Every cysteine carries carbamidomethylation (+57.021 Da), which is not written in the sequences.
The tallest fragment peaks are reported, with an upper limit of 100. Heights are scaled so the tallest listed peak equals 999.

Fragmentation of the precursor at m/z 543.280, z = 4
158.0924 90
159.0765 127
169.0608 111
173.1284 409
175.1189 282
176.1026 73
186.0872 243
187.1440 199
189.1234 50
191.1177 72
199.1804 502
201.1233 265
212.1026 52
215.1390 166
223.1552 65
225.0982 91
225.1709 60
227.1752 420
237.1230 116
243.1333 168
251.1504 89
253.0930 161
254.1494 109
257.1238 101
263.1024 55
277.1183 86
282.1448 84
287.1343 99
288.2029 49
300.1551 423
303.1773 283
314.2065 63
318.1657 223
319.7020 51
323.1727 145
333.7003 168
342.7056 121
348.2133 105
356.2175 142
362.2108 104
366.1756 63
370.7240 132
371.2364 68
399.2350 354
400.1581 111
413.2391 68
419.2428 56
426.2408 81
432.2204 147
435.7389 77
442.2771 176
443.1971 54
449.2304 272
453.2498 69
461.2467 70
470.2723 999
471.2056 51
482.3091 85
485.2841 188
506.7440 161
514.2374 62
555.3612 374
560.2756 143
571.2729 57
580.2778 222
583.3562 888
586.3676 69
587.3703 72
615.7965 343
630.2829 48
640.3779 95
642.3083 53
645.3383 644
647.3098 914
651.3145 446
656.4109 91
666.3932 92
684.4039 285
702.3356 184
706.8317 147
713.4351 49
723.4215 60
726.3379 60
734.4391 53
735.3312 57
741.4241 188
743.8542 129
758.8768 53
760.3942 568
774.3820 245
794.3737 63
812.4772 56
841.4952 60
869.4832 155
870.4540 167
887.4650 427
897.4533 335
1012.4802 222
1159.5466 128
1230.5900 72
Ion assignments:
b4 470.2723
y6 647.3098
b5 583.3562
y7 760.3942
y12²⁺ 651.3145
internal LS-CO 173.1284
a5 555.3612
b3 399.2350
y11²⁺ 615.7965
y8 897.4533
b6 684.4039
y3 303.1773
y1 175.1189
y8²⁺ 449.2304
internal LS 201.1233
internal GQ 186.0872
y10²⁺ 580.2778
y9 1012.4802
internal LT-CO 187.1440
b7 741.4241
a4 442.2771
internal IE 243.1333
b6-H2O²⁺ 333.7003
internal LT 215.1390
internal DH 253.0930
y9²⁺ 506.7440
b8 869.4832
y4 432.2204
y13-NH3²⁺ 706.8317
y5 560.2756
y14²⁺ 743.8542
y10 1159.5466
internal TG 159.0765
b6²⁺ 342.7056
internal FDH 400.1581
b7-H2O²⁺ 362.2108
internal GQA 257.1238
internal TGQ 287.1343
b6-H2O 666.3932
internal DH-CO 225.0982
a6 656.4109
y1-NH3 158.0924
internal HL 251.1504
b8-H2O²⁺ 426.2408
b3-H2O²⁺ 191.1177
y11 1230.5900
b4-NH3 453.2498
a3 371.2364
internal HL-CO 223.1552
internal DHL 366.1756
y15²⁺ 794.3737
b7-H2O 723.4215
y10-H2O²⁺ 571.2729
internal FD 263.1024
y12-H2O²⁺ 642.3083
a7 713.4351
y6-NH3 630.2829
Call: RIEALTGQAAFDHLSQEGAR
Reliability: 0.99
Alternatives: none found
Molecular formula: C92H148N30O31
Calculated monoisotopic mass: 2169.0927 Da
Intensity explained: 67%
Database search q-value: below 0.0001
From protein: Alanine--tRNA ligase (alaS, Q5LRU1)
Protein positions: 708-727
Measured neutral mass: 2169.091 Da
Stretches of unproven order: R1-E3, G18-A19

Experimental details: The study's record names Alteromonas macleodii and Ruegeria pomeroyi DSS-3. Conditions of this sample: strain: DSS-3; material: cells; medium: glucose + acetate. Digest: trypsin. Measurements were performed with Orbitrap Fusion as the instrument.